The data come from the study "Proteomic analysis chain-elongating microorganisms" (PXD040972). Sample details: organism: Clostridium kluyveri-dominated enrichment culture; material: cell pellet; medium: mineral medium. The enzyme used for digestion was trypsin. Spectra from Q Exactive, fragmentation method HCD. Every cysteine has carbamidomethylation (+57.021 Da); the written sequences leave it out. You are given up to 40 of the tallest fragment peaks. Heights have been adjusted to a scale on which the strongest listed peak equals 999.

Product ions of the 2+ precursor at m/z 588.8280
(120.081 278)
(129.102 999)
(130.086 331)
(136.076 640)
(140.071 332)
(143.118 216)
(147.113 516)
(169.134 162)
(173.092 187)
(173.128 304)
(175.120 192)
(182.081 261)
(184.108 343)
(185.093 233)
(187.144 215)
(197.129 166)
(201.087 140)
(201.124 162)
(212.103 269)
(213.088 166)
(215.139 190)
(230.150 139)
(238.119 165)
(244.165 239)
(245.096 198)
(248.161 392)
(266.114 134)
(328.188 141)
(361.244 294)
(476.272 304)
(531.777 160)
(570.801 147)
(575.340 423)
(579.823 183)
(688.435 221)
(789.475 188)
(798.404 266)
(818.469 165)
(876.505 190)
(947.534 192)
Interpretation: QTASTIVDLTK (99%)
Modified residues: none
Formula: C50H89N13O19
Calculated monoisotopic mass: 1175.6398 Da
Precursor error: +1.4 ppm
Backbone bonds with an ion: 8 of 10
Precursor neutral mass: 1175.641 Da
Order taken from the database: Q1-T2, T5-I6
Annotation:
y1-H2O 129.102
y1 147.113
y5 575.340
y2 248.161
y1-NH3 130.086
y4 476.272
y3 361.244
b2-H2O 212.103
b8-H2O 798.404
y9 947.534
y8 876.505
y7 789.475
precursor-H2O++ 579.823
b2-NH3 213.088
int IVD 328.188
y2-H2O 230.150